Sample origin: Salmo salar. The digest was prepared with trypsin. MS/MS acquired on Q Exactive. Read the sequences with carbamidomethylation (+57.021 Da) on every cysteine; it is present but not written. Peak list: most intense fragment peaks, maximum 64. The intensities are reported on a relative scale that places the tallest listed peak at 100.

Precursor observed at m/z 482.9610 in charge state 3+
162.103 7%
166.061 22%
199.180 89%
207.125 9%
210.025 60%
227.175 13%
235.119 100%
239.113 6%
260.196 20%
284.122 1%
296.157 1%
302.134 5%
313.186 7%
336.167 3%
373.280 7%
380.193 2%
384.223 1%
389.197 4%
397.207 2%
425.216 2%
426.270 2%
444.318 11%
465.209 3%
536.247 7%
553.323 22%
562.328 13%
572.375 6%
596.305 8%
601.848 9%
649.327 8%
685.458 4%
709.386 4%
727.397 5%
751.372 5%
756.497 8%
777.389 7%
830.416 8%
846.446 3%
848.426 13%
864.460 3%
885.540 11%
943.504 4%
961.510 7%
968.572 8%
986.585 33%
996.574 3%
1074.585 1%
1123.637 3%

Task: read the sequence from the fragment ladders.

Since the precursor at m/z 482.9610 has charge 3+, its neutral mass is 1445.861 Da.

y-ion series, C-terminus onward, starting at 19.018 (water plus a proton):
y2 260.196: +241.178 = a gap that fits K + L/I (order open)
y3 373.280: +113.084 = L/I
y4 444.318: +71.038 = A
y5 572.375: +128.057 = Q
y6 685.458: +113.083 = L/I
y7 756.497: +71.039 = A
y8 885.540: +129.043 = E
y9 986.585: +101.045 = T
y10 1123.637: +137.052 = H
Step from the final y ion to the whole peptide (MH+): 323.23 = a gap of unknown composition

The b ions, taken from the N-terminus, build up from a proton (1.007):
b2 227.175: +226.168 = tentatively L/I + L/I
b(n) 562.328: +335.153 = a gap of unknown composition
b(n) 1074.585: +512.257 = a gap of unknown composition
Step from the last b ion to MH+ less water: 354.27 = a gap of unknown composition

b 227.175 plus y 1123.637 differs from the neutral mass plus two protons by 97.06 = P

The steps fix [226.168 Da]PHTEALQAL[241.178 Da], where a mass stands for residues that they leave open. L is written for L/I.

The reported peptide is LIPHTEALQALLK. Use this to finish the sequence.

226.168: LI, 226.168 by calculation
241.178: LK, 241.179 by calculation
Whole peptide: calculated 1445.861 Da, measured 1445.861.

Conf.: 99%
Labelled peaks:
- y2, 260.196
- y3, 373.280
- y4, 444.318
- y5, 572.375
- y6, 685.458
- y7, 756.497
- y8, 885.540
- y9, 986.585
- y10, 1123.637
- b2, 227.175
- b5, 562.328
- b10, 1074.585
- y9-H2O, 968.572
- y10-H2O++, 553.323
- y11-H2O++, 601.848
- a2, 199.180
- int(PH-CO), 207.125
- int(PH), 235.119
- int(HT), 239.113
- int(TEA-H2O), 284.122
- int(TEA), 302.134
- int(ALQ), 313.186
- int(PHT), 336.167
- int(ALQA), 384.223
- int(LQAL), 426.270
- int(PHTE), 465.209
- int(PHTEA), 536.247
- int(PHTEAL), 649.327